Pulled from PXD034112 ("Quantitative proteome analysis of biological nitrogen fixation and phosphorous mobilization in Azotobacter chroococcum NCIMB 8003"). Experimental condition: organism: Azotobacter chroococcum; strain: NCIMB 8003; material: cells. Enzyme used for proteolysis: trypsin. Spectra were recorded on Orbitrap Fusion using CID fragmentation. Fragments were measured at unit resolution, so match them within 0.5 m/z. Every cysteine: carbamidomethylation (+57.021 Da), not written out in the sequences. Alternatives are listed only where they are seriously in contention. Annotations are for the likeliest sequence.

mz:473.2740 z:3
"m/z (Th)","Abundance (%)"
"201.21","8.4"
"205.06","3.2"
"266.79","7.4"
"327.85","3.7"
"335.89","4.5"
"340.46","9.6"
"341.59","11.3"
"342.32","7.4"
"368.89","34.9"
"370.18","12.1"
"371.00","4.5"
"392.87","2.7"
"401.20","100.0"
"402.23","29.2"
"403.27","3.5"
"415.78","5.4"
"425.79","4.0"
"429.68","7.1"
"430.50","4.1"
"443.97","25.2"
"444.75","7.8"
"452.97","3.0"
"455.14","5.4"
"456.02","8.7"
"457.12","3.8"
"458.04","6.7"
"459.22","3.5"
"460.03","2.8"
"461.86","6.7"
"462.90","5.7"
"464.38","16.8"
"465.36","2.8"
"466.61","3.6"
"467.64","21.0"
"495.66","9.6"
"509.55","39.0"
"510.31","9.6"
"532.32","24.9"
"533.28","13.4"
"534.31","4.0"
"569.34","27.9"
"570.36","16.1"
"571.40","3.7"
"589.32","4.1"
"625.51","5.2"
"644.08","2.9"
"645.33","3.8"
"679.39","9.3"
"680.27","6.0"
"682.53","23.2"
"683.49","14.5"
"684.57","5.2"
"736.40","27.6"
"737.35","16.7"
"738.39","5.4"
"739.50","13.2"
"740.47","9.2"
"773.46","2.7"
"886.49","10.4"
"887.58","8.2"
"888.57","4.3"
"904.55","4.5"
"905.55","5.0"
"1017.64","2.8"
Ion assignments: 401.20 is y3; 509.55 is b9^2; 368.89 is y6^2; 402.23 is y3 M+1; 569.34 is b5; 736.40 is y6; 443.97 is b8^2; 532.32 is y4; 682.53 is b6; 467.64 is p-H2O^3; 737.35 is y6 M+1; 739.50 is b7; 370.18 is b7^2; 341.59 is b6^2; 886.49 is b8; 340.46 is y5^2; 679.39 is y5; 201.21 is y3^2; 266.79 is y4^2; 645.33 is y11^2; 1017.64 is b9
Rank 1: KVIDLIGFMPER
Posterior probability: 0.99
Close rivals: n/a
Modifications: none
Chemical formula: C65H108N16O17S
Monoisotopic mass: 1416.7799 Da
Precursor mass error: +14.3 ppm
Explained intensity: 64%
Bond coverage: 6 of 11
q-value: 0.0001
Neutral mass: 1416.800 Da